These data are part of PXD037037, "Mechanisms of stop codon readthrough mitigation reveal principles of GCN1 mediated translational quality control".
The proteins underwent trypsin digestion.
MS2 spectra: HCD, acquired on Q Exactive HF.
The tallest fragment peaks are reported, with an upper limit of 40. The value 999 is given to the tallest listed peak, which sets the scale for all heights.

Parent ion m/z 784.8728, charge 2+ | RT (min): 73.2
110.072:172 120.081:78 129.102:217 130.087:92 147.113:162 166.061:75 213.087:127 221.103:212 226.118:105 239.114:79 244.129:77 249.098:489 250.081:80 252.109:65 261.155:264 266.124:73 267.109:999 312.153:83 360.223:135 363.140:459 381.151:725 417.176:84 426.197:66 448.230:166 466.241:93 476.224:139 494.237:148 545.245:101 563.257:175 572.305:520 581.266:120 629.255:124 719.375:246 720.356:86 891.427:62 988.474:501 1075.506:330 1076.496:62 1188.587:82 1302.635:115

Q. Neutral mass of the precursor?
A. 1567.731 Da [(m/z − 1.00728) × 2].

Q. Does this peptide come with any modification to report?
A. No reportable modification.

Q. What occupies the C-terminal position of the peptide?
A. Lysine, i.e. K.

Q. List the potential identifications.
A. EHNISPGDFPDVNK (very strong)

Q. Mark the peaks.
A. y1+ (147.113), y2+ (261.155), y3+ (360.223), y5+ (572.305), y6+ (719.375), y8+ (891.427), y9+ (988.474), y10+ (1075.506), y11+ (1188.587), y12+ (1302.635), y13++ (720.356), b2+ (267.109), b3+ (381.151), b4+ (494.237), b5+ (581.266), y1-H2O+ (129.102), y1-NH3+ (130.087), y2-NH3+ (244.129), b2-H2O+ (249.098), b3-H2O+ (363.140), b4-H2O+ (476.224), b5-H2O+ (563.257), b8-NH3++ (417.176), a2+ (239.114), a4+ (466.241), internal PD (213.087), internal HN (252.109), internal PDV (312.153), internal PDVN (426.197), internal PGDFPD (629.255), immonium H (110.072), immonium F (120.081)

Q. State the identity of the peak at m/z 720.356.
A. m/z 720.356 is due to y13++, that is, the last 13 residues (HNISPGDFPDVNK), charge 2+.

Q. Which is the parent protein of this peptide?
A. Receptor-mediated endocytosis 1 isoform II (Q7KFZ3, Caenorhabditis elegans), residues 625 to 638 (shared; other genes: 1).

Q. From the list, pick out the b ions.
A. b2, b3, b4 and b5.

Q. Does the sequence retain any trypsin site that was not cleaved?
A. There are none.